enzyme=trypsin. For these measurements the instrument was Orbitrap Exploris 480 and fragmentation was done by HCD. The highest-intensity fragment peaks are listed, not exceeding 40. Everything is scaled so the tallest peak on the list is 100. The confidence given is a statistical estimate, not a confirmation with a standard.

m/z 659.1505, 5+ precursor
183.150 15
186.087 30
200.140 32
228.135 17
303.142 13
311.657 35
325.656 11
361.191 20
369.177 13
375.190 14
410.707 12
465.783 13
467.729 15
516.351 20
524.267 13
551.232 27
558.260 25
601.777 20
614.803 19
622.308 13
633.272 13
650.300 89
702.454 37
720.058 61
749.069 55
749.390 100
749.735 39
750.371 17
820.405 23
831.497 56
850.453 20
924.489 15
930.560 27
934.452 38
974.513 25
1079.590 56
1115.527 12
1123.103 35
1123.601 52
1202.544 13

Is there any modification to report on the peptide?
None to report.

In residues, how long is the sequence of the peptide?
Length: 29 residues.

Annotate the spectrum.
{"516.35": "y4", "702.45": "y6", "831.50": "y7", "930.56": "y8", "465.78": "y8 2+", "850.45": "y14 2+", "974.51": "y16 2+", "1079.59": "y18 2+", "720.06": "y18 3+", "1123.10": "y19 2+", "749.07": "y19 3+", "551.23": "b5", "650.30": "b6", "325.66": "b6 2+", "375.19": "b7 2+", "820.41": "b8", "410.71": "b8 2+", "934.45": "b9", "467.73": "b9 2+", "524.27": "b10 2+", "750.37": "b20 3+", "633.27": "b6-NH3", "622.31": "a6", "186.09": "internal QG", "200.14": "internal NI-CO", "228.14": "internal NI", "1123.60": "y19 2+ isotope"}

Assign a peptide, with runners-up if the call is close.
1. NNHQGVVANISPITFHNFEELVESVIQKK (firm)

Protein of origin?
RNA methyltransferase, TrmH family, group 3 (Celly_2134, F0REY0, Cellulophaga lytica), residues 65 to 93.